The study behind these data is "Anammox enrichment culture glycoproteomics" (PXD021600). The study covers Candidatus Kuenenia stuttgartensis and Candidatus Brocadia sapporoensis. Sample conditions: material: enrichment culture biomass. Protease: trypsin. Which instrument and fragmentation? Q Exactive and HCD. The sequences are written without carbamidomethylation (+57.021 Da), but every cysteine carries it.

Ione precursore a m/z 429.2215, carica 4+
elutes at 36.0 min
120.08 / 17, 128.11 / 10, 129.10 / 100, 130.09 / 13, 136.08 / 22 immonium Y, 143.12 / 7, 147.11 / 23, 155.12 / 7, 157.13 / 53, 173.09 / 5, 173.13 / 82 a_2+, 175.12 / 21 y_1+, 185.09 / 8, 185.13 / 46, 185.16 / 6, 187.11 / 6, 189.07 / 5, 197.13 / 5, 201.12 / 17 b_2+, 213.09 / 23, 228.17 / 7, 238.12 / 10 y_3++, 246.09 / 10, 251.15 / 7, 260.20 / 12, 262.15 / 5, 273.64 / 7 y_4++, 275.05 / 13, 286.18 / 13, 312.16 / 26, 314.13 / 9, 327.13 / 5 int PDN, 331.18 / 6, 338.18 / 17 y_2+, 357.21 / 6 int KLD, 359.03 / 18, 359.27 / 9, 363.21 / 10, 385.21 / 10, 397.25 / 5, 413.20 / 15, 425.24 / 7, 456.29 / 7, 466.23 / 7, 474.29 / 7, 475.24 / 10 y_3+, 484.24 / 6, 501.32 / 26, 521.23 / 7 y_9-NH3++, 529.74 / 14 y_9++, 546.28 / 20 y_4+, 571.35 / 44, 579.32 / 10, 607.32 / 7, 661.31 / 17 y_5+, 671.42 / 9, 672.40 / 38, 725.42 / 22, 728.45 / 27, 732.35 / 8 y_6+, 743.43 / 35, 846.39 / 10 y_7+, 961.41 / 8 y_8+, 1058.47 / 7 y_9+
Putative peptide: TVVKLDPDNADAHYR
Est. probability: 0.99
Close rivals: none in contention
Chemical formula: C74H116N22O25; Precursor error: +5.1 ppm; Explained intensity: 28%; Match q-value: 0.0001; Residues whose order the peaks leave open: T1-V2, V3-D6
Probable co-eluting peptide: IATPDVIK [z=2] - y_1+ 147.11, b_2+ 185.13, y_2+ 260.20, b_3+ 286.18, y_4+ 474.29, y_5+ 571.35, y_6+ 672.40, y_7+ 743.43